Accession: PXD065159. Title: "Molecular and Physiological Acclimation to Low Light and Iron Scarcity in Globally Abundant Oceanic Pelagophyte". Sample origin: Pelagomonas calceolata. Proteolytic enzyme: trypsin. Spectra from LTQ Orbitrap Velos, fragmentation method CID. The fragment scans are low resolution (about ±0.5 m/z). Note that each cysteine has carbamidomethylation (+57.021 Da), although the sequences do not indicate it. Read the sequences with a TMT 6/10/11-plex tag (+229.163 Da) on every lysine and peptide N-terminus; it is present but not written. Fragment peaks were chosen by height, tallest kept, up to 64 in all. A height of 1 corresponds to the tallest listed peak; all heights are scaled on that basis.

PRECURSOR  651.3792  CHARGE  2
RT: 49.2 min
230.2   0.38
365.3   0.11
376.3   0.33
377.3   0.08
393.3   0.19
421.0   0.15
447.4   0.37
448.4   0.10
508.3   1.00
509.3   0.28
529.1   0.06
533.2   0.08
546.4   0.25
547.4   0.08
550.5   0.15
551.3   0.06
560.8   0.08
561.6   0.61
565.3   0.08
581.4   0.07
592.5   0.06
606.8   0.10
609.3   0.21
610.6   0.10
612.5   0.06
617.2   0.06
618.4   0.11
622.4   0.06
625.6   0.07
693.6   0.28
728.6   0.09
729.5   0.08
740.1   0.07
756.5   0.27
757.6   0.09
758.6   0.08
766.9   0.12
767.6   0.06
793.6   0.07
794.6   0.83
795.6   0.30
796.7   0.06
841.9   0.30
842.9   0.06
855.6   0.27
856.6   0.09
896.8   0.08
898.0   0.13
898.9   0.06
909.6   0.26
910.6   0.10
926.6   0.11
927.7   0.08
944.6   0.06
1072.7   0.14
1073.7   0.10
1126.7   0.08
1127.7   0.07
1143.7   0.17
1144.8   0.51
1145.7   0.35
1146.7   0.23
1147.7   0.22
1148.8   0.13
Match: YDTFVAK
ID confidence: high, 99%
Elemental formula: C56[13C]8H98N10[15N]2O16
Bonds covered: 6 of 6
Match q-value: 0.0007
Stretches of unproven order: none
Ion assignments:
m/z 365.3: a(1)
m/z 376.3: y(1)
m/z 377.3: y(1) M+1
m/z 393.3: b(1)
m/z 447.4: y(2)
m/z 448.4: y(2) M+1
m/z 508.3: b(2)
m/z 509.3: b(2) M+1
m/z 546.4: y(3)
m/z 547.4: y(3) M+1
m/z 581.4: a(3)
m/z 609.3: b(3)
m/z 693.6: y(4)
m/z 756.5: b(4)
m/z 757.6: b(4) M+1
m/z 794.6: y(5)
m/z 795.6: y(5) M+1
m/z 855.6: b(5)
m/z 856.6: b(5) M+1
m/z 909.6: y(6)
m/z 910.6: y(6) M+1
m/z 926.6: b(6)
m/z 927.7: b(6) M+1